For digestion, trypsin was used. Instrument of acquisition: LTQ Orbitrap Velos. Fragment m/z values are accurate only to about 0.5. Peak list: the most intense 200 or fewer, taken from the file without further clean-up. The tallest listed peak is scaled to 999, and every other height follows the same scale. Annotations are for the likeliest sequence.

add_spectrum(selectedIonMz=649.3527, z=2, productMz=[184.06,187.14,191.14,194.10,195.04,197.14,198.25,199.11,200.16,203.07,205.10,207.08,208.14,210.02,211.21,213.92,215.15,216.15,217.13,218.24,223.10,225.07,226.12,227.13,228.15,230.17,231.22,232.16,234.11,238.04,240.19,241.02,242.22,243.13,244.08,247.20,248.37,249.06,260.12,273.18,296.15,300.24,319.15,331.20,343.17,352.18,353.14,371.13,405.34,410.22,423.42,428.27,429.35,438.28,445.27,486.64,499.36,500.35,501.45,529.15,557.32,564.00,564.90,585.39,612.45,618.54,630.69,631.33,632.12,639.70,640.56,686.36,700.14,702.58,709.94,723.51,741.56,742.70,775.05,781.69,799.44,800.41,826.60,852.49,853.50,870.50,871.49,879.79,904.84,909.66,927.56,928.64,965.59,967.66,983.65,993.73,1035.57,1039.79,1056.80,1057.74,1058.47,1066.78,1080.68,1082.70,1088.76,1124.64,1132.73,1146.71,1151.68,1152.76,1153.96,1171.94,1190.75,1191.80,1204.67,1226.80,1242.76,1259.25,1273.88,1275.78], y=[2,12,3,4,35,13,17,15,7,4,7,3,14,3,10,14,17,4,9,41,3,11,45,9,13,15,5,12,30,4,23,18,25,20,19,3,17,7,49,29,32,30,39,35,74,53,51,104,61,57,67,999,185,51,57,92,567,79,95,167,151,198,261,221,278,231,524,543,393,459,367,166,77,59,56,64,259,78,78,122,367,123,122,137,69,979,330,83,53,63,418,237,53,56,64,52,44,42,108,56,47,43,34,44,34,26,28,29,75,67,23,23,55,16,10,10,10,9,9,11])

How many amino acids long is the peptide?
The peptide is 13 residues long.

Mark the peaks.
{"218.24": "y2", "331.20": "y3", "499.36": "y5", "612.45": "y6", "741.56": "y7", "870.50": "y8", "927.56": "y9", "1056.80": "y10", "529.15": "y10++", "585.39": "y11++", "242.22": "b3", "557.32": "b6", "686.36": "b7", "799.44": "b8", "967.66": "b10", "1080.68": "b11", "723.51": "y7-H2O", "410.22": "b5-H2O", "343.17": "a4", "371.13": "b4 or y7++", "428.27": "b5 or y4", "852.49": "b9-H2O or y8-H2O", "500.35": "y5 isotope", "742.70": "y7 isotope", "800.41": "b8 isotope", "871.49": "y8 isotope", "928.64": "y9 isotope", "1057.74": "y10 isotope"}

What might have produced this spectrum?
AGIEGEEIAPLAK 99%

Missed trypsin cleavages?
It has none.

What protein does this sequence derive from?
Uncharacterized protein (D5086_003782, A0ACC4D7F4), residues 592 to 604.

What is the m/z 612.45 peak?
Ion: y6. m/z: 612.45. Corresponds to the last 6 residues (IAPLAK), charge 1+.